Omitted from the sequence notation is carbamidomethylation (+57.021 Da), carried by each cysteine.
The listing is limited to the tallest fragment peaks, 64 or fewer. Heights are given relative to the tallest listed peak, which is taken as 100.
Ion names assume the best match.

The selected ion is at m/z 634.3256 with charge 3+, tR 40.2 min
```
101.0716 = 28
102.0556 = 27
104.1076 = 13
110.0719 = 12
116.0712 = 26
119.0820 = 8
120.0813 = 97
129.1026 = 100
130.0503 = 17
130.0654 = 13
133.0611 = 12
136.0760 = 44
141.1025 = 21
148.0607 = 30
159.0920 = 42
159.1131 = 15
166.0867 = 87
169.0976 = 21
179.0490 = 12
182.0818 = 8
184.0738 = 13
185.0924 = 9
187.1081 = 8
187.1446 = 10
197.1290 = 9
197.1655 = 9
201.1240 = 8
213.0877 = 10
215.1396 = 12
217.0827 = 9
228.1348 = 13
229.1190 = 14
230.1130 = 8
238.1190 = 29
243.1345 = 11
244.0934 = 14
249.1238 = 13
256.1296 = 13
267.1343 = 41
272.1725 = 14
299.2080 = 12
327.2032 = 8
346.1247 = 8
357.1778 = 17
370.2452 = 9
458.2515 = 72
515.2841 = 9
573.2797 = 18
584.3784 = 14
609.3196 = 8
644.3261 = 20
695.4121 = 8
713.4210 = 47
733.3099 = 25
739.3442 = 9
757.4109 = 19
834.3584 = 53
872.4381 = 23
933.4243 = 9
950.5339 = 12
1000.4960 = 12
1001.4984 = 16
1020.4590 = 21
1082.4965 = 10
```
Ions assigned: 116.0712 -> y1, 272.1725 -> y2, 458.2515 -> y3, 573.2797 -> y4, 733.3099 -> y5, 834.3584 -> y6, 933.4243 -> y7, 1020.4590 -> y8, 370.2452 -> b3, 584.3784 -> b5, 713.4210 -> b6, 695.4121 -> b6-H2O, 950.5339 -> b9-H2O, 238.1190 -> internal PAS-H2O, 256.1296 -> internal PAS, 101.0716 -> immonium Q, 102.0556 -> immonium E, 159.0920 -> immonium W
Top candidate: KQITLEPASVTCDWRP
How sure: 0.99
PTMs: only the fixed ones; Formula: C83H133N23O26S; Precursor error: +1.9 ppm; Share of listed intensity explained: 34%; Bonds covered: 11 of 15; Residues whose order the peaks leave open: K1-I3, T4-L5, P7-A8

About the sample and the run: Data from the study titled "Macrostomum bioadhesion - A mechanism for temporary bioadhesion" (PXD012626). In terms of species, the sample is from Macrostomum lignano. Experimental condition: strain: DV1; material: tail tissue; extract: deglycosylated. Protease for the digest: Lys-N. How were the spectra acquired? On Q Exactive, using HCD.